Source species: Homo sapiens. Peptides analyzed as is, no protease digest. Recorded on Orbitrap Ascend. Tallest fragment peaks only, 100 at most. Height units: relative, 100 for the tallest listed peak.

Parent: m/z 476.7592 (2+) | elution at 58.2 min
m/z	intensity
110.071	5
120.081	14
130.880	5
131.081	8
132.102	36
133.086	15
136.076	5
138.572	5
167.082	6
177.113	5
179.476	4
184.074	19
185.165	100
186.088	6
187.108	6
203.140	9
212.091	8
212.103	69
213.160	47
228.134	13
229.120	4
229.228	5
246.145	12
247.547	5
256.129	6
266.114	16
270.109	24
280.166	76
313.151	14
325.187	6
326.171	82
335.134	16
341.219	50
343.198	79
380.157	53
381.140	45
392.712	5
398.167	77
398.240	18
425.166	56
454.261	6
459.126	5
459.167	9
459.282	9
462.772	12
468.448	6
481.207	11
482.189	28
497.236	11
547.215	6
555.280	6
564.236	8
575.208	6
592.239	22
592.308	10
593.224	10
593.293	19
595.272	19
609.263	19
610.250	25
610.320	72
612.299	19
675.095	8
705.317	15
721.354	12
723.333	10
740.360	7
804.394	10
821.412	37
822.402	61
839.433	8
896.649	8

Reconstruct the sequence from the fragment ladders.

The precursor, m/z 476.7592 with charge state 2+, has neutral mass 951.504 Da.

y ladder from the C-terminus, baseline water + proton = 19.018:
y1 132.102: +113.084 = L/I
y2 246.145: +114.043 = N
y3 343.198: +97.053 = P
y5 555.280: +212.082 = a gap consistent with D + P
y6 612.299: +57.019 = G
y7 740.360: +128.061 = Q
y8 839.433: +99.073 = V
How far from the last y ion to MH+? 113.08 = L/I

b series, N-terminal residue first, counted from a proton (1.007):
b2 213.160: +212.153 = a gap consistent with L/I + V
b3 341.219: +128.059 = Q
b4 398.240: +57.021 = G
b6 610.320: +212.080 = a gap consistent with D + P
b8 821.412: +211.092 = a gap consistent with N + P
Gap between the last b ion and the whole peptide (MH+, less water): 113.09 = L/I

These singly charged ions give only part of the sequence: LVQG{212.080}PNL. Mass does not tell L from I, so L stands for either.

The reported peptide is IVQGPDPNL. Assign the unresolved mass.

- PD: calculated 212.080, observed 212.080
Peptide mass: 951.503 Da (calculated).

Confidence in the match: 99%
Peaks accounted for: [(132.102, "y1"), (185.165, "a2"), (186.088, "int. QG"), (212.103, "int. PN"), (213.160, "b2"), (228.134, "y2-H2O"), (229.120, "y2-NH3"), (246.145, "y2"), (270.109, "int. GPD"), (325.187, "y3-H2O"), (326.171, "y3-NH3"), (341.219, "b3"), (343.198, "y3"), (398.167, "int. QGPD"), (398.240, "b4"), (555.280, "y5"), (592.308, "b6-H2O"), (593.293, "b6-NH3"), (595.272, "y6-NH3"), (610.320, "b6"), (612.299, "y6"), (723.333, "y7-NH3"), (740.360, "y7"), (804.394, "b8-NH3"), (821.412, "b8"), (822.402, "y8-NH3"), (839.433, "y8")]